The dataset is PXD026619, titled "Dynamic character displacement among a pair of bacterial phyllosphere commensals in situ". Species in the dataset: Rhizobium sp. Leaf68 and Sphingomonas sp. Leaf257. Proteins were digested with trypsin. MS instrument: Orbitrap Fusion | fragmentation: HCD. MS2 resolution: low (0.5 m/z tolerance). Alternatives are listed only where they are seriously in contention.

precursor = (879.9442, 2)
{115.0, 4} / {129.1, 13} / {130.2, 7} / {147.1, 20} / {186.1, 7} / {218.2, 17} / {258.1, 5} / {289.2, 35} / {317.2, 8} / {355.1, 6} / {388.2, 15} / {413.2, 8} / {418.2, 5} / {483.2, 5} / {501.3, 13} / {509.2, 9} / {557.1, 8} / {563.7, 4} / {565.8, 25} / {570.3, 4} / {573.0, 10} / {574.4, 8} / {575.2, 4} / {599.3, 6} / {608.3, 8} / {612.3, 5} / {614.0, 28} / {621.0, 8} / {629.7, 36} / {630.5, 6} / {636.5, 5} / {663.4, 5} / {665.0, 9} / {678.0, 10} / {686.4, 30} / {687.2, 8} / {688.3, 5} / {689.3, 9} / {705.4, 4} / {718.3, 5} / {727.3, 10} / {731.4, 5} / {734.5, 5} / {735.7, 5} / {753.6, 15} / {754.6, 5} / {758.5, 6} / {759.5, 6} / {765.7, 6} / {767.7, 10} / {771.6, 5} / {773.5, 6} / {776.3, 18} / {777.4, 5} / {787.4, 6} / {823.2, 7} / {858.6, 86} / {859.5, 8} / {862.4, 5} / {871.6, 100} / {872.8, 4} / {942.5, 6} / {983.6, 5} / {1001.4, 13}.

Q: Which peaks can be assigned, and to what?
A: y1 +K = 147.1; y2 +A = 218.2; y3 +A = 289.2; y4 +V = 388.2; y5 +L = 501.3; y7 +EQ = 758.5; y9 +PQ = 983.6; y11 2+ +RS = 614.0; y14 2+ +M[Oxidation]AE = 787.4; b1 +[Carbamyl]-A = 115.0; b2 +A = 186.1; b6 = 689.3; b7 +S = 776.3; b9 +PQ = 1001.4; b10 2+ +E = 565.8; b11 2+ +Q = 629.7; b12 2+ +L = 686.4; y1-H2O = 129.1; y6-NH3 = 612.3; b7 iso1 = 777.4

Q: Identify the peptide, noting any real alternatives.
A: [Carbamyl]-AAM[Oxidation]AERSPQEQLVAAK, probable, 85%

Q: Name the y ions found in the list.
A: y1, y2, y3, y4, y5, y7, y9, y11 and y14.

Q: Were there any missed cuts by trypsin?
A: n = 1; after R6.